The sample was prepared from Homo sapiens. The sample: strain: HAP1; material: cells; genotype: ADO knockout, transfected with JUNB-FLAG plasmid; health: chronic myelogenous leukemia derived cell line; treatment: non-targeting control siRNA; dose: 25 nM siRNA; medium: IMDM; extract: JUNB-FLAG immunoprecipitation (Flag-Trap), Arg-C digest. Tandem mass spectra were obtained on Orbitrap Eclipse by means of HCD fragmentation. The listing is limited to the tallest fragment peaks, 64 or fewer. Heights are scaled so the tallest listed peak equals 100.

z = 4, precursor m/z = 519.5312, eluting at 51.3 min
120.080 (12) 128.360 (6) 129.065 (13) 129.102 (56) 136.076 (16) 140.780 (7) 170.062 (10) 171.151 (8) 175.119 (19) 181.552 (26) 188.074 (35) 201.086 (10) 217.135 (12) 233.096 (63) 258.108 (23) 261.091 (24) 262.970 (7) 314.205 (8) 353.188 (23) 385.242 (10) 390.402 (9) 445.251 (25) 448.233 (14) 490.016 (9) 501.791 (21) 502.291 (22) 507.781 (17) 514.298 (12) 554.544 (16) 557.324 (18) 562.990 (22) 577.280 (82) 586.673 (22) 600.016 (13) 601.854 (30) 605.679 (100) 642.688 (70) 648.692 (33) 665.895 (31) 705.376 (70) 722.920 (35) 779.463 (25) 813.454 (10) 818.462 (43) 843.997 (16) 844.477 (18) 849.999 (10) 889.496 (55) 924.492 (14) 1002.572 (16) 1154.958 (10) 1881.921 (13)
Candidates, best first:
- MEGAEINKSLLALKEC(cam)IR (99%)
Mods: carbamidomethylation on C16; Chemical formula: C88H155N25O28S2; Error: +2.0 ppm; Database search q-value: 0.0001; Source protein: Kinesin-like protein KIF2C (KIF2C, Q99661)
Fragment ions:
129.065,GA internal
175.119,y1
201.086,AE internal
233.096,a2
258.108,EGA internal
261.091,b2
353.188,y5++
445.251,y7++
448.233,y3
501.791,y8++
502.291,y8++ isotope
562.990,y14+++
577.280,y4
586.673,y15+++
601.854,y10++
605.679,y16+++
648.692,y17+++
665.895,y11++
705.376,y5
722.920,y12++
779.463,y13++
818.462,y6
843.997,y14++
889.496,y7
1002.572,y8